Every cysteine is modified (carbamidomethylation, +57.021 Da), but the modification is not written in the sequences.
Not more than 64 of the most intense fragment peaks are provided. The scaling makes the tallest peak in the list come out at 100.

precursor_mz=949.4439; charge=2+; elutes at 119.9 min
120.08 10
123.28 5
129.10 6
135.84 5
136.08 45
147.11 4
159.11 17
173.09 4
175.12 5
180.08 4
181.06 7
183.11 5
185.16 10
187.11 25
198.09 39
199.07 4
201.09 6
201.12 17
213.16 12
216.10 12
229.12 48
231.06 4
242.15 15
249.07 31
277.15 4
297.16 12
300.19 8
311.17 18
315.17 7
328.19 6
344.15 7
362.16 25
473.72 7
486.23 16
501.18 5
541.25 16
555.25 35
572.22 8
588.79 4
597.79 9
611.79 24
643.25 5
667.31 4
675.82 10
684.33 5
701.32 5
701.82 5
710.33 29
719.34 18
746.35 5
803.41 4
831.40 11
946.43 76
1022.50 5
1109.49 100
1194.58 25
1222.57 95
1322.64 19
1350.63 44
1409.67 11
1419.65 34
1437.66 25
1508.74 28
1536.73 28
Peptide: AEERPTFDYLQSVLDD (0.99)
Mods: none
Calculated mass: 1896.8741 Da
Precursor mass error: -0.5 ppm
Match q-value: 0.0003
Termini: one end was not made by the enzyme
Annotated peaks:
120.08 10 imm. F
123.28 5 ?
129.10 6 ?
135.84 5 ?
136.08 45 imm. Y
147.11 4 ?
159.11 17 int. SV-CO
173.09 4 a2+
175.12 5 ?
180.08 4 ?
181.06 7 ?
183.11 5 ?
185.16 10 int. VL-CO
187.11 25 int. SV
198.09 39 int. QS-H2O
199.07 4 ?
201.09 6 b2+
201.12 17 int. LD-CO
213.16 12 int. VL
216.10 12 int. QS
229.12 48 int. LD
231.06 4 y2-H2O+
242.15 15 int. LQ
249.07 31 y2+
277.15 4 int. YL
297.16 12 int. QSV-H2O
300.19 8 int. SVL
311.17 18 ?
315.17 7 int. QSV
328.19 6 int. VLD
344.15 7 y3-H2O+
362.16 25 y3+
473.72 7 b8++
486.23 16 b4+
501.18 5 ?
541.25 16 ?
555.25 35 b9++
572.22 8 ?
588.79 4 ?
597.79 9 ?
611.79 24 b10++
643.25 5 ?
667.31 4 ?
675.82 10 b11++
684.33 5 b6+
701.32 5 ?
701.82 5 ?
710.33 29 b12-H2O++
719.34 18 b12++
746.35 5 ?
803.41 4 a7+
831.40 11 b7+
946.43 76 b8+
1022.50 5 ?
1109.49 100 b9+
1194.58 25 a10+
1222.57 95 b10+
1322.64 19 a11+
1350.63 44 b11+
1409.67 11 a12+
1419.65 34 b12-H2O+
1437.66 25 b12+
1508.74 28 a13+
1536.73 28 b13+

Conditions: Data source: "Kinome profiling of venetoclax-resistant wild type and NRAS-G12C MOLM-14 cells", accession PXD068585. The sample derives from Homo sapiens. Cell lysates (1 mg protein) enriched on multiplexed kinase inhibitor beads, eluted, reduced/alkylated, trypsin digested, C18 desalted; 120-min C18 nanoLC gradient, Orbitrap DDA (HCD, 20 dependent scans). Recorded for this sample: strain: MOLM-14; material: cells; genotype: NRAS G12C; extract: multiplexed kinase inhibitor bead enrichment. Protein digestion was performed with trypsin. The spectra come from Q Exactive HF, and fragmentation was by HCD.